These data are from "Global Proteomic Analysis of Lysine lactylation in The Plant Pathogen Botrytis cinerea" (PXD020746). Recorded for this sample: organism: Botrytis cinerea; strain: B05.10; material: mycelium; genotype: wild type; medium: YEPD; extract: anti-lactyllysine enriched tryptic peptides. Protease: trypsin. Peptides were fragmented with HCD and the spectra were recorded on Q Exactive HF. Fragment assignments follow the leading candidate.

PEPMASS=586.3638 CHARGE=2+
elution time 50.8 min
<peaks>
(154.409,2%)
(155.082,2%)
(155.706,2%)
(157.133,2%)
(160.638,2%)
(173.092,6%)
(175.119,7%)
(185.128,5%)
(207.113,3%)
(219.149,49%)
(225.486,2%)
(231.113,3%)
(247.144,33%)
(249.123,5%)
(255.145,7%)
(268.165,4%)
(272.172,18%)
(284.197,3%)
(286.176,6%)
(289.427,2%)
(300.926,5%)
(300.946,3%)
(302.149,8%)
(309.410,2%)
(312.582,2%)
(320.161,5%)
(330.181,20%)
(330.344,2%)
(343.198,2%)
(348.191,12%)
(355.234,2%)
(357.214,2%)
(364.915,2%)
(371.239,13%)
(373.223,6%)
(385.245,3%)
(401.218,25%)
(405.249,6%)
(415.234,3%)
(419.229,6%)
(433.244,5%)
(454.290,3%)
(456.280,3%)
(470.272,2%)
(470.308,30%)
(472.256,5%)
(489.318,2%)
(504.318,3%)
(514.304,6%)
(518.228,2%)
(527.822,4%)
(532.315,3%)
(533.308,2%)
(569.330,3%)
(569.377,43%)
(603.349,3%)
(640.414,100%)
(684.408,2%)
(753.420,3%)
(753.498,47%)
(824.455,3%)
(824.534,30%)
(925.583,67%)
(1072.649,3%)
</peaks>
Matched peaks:
  155.082 TA-H2O internal
  157.133 AI-CO internal
  173.092 TA internal
  175.119 y1
  185.128 AI internal
  219.149 a2
  231.113 FT-H2O internal
  247.144 b2
  249.123 FT internal
  255.145 y2-NH3
  268.165 TAI-H2O internal
  272.172 y2
  284.197 IAV internal
  286.176 TAI internal
  302.149 FTA-H2O internal
  320.161 FTA internal
  330.181 b3-H2O
  348.191 b3
  355.234 AIAV internal
  357.214 TAIA internal
  371.239 y3
  401.218 b4-H2O
  419.229 b4
  433.244 FTAI internal
  454.290 y9-H2O^2
  470.308 y4
  504.318 a5
  514.304 b5-H2O
  527.822 y10-H2O^2
  532.315 b5
  569.377 y5
  603.349 b6
  640.414 y6
  684.408 b7-H2O
  753.498 y7
  824.534 y8
  925.583 y9
  1072.649 y10
Candidates, best first: {"VFTAIAVVVPR": "secure, 99%"}
Molecular formula: C56H94N14O13; Monoisotopic mass: 1170.7125 Da; Error: +0.5 ppm; Matched intensity: 89%; Order not fixed by the main ion series: none